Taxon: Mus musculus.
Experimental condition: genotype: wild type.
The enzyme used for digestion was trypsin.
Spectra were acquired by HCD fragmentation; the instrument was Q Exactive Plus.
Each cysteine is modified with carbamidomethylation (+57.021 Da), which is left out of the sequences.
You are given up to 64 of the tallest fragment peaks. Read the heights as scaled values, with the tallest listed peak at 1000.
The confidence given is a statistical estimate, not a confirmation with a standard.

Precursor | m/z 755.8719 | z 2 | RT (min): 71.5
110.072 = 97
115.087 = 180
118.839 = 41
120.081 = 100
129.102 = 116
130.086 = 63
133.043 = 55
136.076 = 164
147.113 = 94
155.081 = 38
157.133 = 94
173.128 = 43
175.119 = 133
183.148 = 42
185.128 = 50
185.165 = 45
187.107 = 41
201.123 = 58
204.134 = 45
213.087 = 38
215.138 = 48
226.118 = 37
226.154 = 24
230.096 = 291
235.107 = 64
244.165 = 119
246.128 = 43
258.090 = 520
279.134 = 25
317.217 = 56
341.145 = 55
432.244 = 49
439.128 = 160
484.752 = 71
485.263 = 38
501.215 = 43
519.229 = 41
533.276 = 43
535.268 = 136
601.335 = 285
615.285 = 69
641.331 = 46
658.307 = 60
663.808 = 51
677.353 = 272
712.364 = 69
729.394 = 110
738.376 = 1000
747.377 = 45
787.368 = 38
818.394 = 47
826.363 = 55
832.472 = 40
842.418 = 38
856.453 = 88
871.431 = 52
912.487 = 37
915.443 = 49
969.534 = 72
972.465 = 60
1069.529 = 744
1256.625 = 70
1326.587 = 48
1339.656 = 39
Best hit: ALPCPGADQPPYPK
How sure: almost certain, 99%
Also possible: none
Mods: only the fixed ones; Precursor mass error: +0.4 ppm; Explained intensity: 35%; Cleavages seen: 9 of 13; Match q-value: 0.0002
Assignments:
110.072 = 97 (unknown)
115.087 = 180 (unknown)
118.839 = 41 (unknown)
120.081 = 100 (unknown)
129.102 = 116 (y1-H2O)
130.086 = 63 (y1-NH3)
133.043 = 55 (imm(C(cam)))
136.076 = 164 (imm(Y))
147.113 = 94 (y1)
155.081 = 38 (unknown)
157.133 = 94 (a2)
173.128 = 43 (unknown)
175.119 = 133 (unknown)
183.148 = 42 (unknown)
185.128 = 50 (b2)
185.165 = 45 (unknown)
187.107 = 41 (unknown)
201.123 = 58 (unknown)
204.134 = 45 (unknown)
213.087 = 38 (unknown)
215.138 = 48 (unknown)
226.118 = 37 (internal PGA)
226.154 = 24 (y2-H2O)
230.096 = 291 (unknown)
235.107 = 64 (unknown)
244.165 = 119 (y2)
246.128 = 43 (unknown)
258.090 = 520 (unknown)
279.134 = 25 (unknown)
317.217 = 56 (unknown)
341.145 = 55 (internal DQP)
432.244 = 49 (unknown)
439.128 = 160 (unknown)
484.752 = 71 (unknown)
485.263 = 38 (unknown)
501.215 = 43 (unknown)
519.229 = 41 (unknown)
533.276 = 43 (unknown)
535.268 = 136 (y10++)
601.335 = 285 (y5)
615.285 = 69 (y11++)
641.331 = 46 (unknown)
658.307 = 60 (unknown)
663.808 = 51 (y12++)
677.353 = 272 (unknown)
712.364 = 69 (y6-NH3)
729.394 = 110 (y6)
738.376 = 1000 (unknown)
747.377 = 45 (unknown)
787.368 = 38 (unknown)
818.394 = 47 (unknown)
826.363 = 55 (unknown)
832.472 = 40 (unknown)
842.418 = 38 (unknown)
856.453 = 88 (unknown)
871.431 = 52 (unknown)
912.487 = 37 (unknown)
915.443 = 49 (y8)
969.534 = 72 (unknown)
972.465 = 60 (y9)
1069.529 = 744 (y10)
1256.625 = 70 (unknown)
1326.587 = 48 (unknown)
1339.656 = 39 (unknown)